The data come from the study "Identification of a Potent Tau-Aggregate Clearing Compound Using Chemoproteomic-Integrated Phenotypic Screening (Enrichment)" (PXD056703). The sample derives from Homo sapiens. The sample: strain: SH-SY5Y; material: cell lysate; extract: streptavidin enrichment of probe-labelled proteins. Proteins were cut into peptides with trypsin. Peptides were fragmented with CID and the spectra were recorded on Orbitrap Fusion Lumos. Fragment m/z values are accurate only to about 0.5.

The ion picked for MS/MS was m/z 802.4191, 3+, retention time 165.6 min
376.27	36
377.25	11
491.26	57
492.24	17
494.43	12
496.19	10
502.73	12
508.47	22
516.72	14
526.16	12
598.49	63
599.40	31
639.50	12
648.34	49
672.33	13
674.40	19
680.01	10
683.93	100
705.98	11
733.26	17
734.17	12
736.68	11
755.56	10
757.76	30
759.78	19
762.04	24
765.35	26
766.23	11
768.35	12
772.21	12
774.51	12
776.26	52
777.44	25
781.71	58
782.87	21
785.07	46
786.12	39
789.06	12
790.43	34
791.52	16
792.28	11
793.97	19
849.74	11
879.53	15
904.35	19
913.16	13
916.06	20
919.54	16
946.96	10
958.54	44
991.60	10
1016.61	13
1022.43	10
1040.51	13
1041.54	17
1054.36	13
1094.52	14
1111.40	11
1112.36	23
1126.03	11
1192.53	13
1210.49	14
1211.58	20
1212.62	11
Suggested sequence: VSVLDYLSYAVYQQGDLDK(tmt), 99%
PTMs: a TMT 6/10/11-plex tag on K19; Molecular formula: C107[13C]4H170N23[15N]O35; Calculated mass: 2404.2365 Da; Precursor error: -0.4 ppm; Bond coverage: 11 of 18; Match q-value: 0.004; Taxon: Homo sapiens; Observed mass: 2404.235 Da; Residues the ladder does not order: V1-D5, Y6-L7, G15-L17
Fragment assignments: {"376.27": "y1+", "491.26": "y2+", "776.26": "y5+", "904.35": "y6+", "516.72": "y7++", "598.49": "y8++", "648.34": "y9++", "765.35": "y11++", "946.96": "y14++", "790.43": "b7+", "1040.51": "b9+", "496.19": "b5-H2O+", "377.25": "y1+ isotope", "492.24": "y2+ isotope", "777.44": "y5+ isotope", "791.52": "b7+ isotope"}